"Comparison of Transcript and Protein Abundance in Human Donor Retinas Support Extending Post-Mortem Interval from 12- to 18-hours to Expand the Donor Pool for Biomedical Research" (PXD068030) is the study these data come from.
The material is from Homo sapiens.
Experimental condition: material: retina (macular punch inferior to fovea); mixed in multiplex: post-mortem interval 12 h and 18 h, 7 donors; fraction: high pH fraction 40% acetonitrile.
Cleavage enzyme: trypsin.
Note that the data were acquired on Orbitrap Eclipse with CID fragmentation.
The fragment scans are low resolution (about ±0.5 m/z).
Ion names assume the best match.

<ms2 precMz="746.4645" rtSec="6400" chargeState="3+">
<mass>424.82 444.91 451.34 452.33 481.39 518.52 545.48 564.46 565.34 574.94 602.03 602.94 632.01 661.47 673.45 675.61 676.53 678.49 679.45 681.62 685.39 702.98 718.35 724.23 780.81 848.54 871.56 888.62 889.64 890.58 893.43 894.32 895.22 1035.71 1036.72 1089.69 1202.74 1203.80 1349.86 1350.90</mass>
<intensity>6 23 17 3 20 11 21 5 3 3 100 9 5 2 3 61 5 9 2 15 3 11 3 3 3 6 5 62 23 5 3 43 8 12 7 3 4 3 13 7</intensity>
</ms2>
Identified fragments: 451.34 [y1 +K(+304.21)]; 564.46 [y2 +I]; 678.49 [y3 +N]; 888.62 [y5 +PI]; 444.91 [y5++]; 1035.71 [y6 +F]; 518.52 [y6++]; 574.94 [y7++ +L]; 848.54 [b5]; 481.39 [b6++ +L]; 1089.69 [b7 +Q]; 545.48 [b7++]; 1202.74 [b8 +L]; 602.03 [b8++]; 1349.86 [b9 +F]; 675.61 [b9++]; 894.32 [b13++]; 661.47 [y3-NH3]; 871.56 [y5-NH3]; 452.33 [y1 13C]; 679.45 [y3 13C]; 889.64 [y5 13C]; 1036.72 [y6 13C]; 1203.80 [b8 13C]; 1350.90 [b9 13C]
Candidates: {"(+304.21)-TTLEVLQLFPINIK(+304.21)": "99%"}
Modifications: a TMTpro tag on the N-terminus and a TMTpro tag on K14; Theoretical neutral mass: 2236.3692 Da; Cleavages seen: 8 of 13; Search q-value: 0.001; Protein match: E3 ubiquitin-protein ligase UBR4 (UBR4, Q5T4S7); Neutral mass: 2236.372 Da